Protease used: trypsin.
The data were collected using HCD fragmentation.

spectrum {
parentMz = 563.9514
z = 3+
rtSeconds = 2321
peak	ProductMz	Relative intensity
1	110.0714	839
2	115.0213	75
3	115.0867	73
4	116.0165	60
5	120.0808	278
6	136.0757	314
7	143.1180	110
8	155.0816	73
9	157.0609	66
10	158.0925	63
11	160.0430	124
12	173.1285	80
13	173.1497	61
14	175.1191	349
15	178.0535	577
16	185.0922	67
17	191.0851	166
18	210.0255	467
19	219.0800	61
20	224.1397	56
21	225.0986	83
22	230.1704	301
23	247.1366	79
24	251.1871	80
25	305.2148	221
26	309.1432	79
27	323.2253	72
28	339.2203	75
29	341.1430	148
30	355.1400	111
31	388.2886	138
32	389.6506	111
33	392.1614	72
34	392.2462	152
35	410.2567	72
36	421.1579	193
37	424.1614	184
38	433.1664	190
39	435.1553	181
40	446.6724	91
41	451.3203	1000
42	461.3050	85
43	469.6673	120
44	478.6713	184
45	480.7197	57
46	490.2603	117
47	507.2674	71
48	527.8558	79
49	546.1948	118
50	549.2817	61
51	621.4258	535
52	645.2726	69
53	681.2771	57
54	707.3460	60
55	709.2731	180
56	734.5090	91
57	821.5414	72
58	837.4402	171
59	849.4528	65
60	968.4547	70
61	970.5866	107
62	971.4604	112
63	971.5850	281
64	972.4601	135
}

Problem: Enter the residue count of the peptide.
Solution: It contains 12 residues.

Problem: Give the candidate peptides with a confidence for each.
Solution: M[Oxidation]AEHSHC[Carbamidomethyl]SLGIK[TMTpro]
Confidence: confident, 99%
Lower-ranked matches: -

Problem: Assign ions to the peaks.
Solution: y1 (451.32), imm H (110.07), y3 (621.43), tag ion (305.21), b8 2+ (478.67), b7 2+ (435.16), b6 (709.27), a2 (191.09), b8-H2O 2+ (469.67), b6 2+ (355.14), y4 (734.51), b2-CH4SO (155.08), y5 (821.54), b6-CH4SO (645.27), b2 (219.08), a6 (681.28)

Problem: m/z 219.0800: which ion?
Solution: The signal at m/z 219.0800 corresponds to b2, namely the first 2 residues (MA), charge 1+.

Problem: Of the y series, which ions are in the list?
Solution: y1, y3, y4 and y5.

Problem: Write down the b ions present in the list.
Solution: b2, b6, b7 and b8.